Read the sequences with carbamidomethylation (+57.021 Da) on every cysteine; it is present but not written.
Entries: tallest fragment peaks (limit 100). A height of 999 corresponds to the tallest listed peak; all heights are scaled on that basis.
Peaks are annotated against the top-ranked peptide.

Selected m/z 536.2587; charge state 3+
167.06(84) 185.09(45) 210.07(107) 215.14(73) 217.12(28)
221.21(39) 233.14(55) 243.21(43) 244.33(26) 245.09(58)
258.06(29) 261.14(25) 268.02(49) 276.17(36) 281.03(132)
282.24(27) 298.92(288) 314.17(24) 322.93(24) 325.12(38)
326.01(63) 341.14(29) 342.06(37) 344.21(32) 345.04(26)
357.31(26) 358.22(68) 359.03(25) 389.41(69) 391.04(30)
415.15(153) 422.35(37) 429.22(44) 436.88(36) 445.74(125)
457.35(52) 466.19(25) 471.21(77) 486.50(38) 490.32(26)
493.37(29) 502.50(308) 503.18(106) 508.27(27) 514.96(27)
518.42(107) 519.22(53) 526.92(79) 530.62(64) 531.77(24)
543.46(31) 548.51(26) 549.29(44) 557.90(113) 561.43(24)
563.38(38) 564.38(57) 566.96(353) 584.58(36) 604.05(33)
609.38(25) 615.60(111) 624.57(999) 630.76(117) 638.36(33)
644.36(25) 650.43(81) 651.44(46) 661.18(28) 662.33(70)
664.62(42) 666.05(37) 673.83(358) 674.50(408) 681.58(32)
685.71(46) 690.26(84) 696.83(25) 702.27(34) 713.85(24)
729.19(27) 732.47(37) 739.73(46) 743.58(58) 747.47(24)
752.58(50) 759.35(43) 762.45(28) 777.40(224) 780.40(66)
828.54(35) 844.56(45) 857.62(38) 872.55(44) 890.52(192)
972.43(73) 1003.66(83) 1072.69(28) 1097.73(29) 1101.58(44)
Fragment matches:
276.17  y2 +EK
561.43  y4 +RE
690.26  y5 +E
777.40  y6 +S
890.52  y7 +L
445.74  y7++
1003.66  y8 +L
502.50  y8++
566.96  y9++ +E
624.57  y10++ +D
673.83  y11++ +V
261.14  b2 +EM
557.90  y9-H2O++
615.60  y10-H2O++
233.14  a2
Best match: EMVDELLSEREEK
Est. probability: 99%
Elemental formula: C66H111N17O27S
Monoisotopic mass: 1605.7556 Da
Mass error: -0.8 ppm
Intensity explained: 40%
Bonds covered: 9 of 12
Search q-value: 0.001
Observed mass: 1605.754 Da
Order not fixed by the main ion series: E1-M2, R10-E11, E12-K13

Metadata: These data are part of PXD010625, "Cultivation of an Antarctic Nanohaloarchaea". Sample conditions: run type: fraction series; organism: Candidatus Nanohaloarchaeum antarcticus with Halorubrum lacusprofundi (enrichment co-culture); material: cells (whole cell protein extract); extract: SDS-PAGE gel slice, in-gel trypsin digest; fraction: gel slice 175-315 kDa. Proteins were subjected to digestion with trypsin. Spectra were acquired on Orbitrap Fusion Lumos. Fragment m/z values are accurate only to about 0.5.